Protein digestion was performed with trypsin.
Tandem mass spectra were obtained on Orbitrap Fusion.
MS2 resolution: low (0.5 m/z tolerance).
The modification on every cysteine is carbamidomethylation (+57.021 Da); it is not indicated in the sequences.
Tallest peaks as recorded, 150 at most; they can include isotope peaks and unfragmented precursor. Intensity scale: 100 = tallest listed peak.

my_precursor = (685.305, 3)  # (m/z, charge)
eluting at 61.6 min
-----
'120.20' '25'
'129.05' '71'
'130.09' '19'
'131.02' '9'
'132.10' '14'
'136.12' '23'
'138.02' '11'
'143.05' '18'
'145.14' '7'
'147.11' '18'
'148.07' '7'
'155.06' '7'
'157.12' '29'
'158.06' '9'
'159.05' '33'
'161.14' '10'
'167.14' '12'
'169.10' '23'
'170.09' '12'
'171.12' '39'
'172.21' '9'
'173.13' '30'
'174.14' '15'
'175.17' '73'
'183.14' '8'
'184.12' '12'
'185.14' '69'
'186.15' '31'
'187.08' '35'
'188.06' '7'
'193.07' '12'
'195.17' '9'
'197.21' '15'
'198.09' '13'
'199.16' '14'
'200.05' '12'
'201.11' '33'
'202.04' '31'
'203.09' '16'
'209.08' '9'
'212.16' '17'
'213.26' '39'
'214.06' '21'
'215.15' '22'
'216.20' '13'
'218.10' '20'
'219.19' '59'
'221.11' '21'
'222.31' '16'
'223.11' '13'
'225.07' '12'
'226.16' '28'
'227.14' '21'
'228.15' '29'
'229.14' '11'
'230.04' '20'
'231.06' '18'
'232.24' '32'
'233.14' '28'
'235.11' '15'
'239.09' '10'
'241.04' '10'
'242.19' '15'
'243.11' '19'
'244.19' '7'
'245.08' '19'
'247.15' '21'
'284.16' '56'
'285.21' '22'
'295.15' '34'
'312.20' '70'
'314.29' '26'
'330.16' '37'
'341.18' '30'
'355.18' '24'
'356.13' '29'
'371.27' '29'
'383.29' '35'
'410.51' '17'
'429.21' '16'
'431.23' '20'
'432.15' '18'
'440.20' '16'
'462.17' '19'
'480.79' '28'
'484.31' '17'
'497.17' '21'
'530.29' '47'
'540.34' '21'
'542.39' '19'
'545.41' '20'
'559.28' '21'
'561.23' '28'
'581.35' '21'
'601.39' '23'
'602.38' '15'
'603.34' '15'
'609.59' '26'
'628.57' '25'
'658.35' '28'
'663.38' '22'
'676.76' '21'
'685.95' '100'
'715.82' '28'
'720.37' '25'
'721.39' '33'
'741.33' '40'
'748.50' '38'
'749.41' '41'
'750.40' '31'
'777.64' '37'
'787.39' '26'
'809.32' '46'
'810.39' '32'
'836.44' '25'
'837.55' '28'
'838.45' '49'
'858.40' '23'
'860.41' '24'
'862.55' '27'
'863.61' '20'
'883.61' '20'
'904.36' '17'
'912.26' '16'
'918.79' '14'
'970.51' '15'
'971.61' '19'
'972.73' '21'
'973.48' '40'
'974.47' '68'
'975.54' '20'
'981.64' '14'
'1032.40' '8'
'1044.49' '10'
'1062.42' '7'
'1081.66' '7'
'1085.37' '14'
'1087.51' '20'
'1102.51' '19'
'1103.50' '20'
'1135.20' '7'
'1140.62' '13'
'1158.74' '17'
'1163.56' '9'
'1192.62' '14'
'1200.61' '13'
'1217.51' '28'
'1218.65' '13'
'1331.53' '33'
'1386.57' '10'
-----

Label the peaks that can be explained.
175.17 → y1
312.20 → y2
383.29 → y3
530.29 → y4
658.35 → y5
787.39 → y6
858.40 → y7
973.48 → y8
1102.51 → y9
1217.51 → y10
609.59 → y10++
1331.53 → y11
715.82 → y12++
129.05 → b2
243.11 → b3
330.16 → b4
836.44 → b15++
225.07 → b3-H2O
215.15 → a3
120.20 → immonium F
1218.65 → y10 isotope

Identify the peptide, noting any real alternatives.
1. GANSFFVNDEDAEQFAHR - secure

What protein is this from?
Hydrolase (MSMEG_6906, A0R7G7), residues 250 to 267.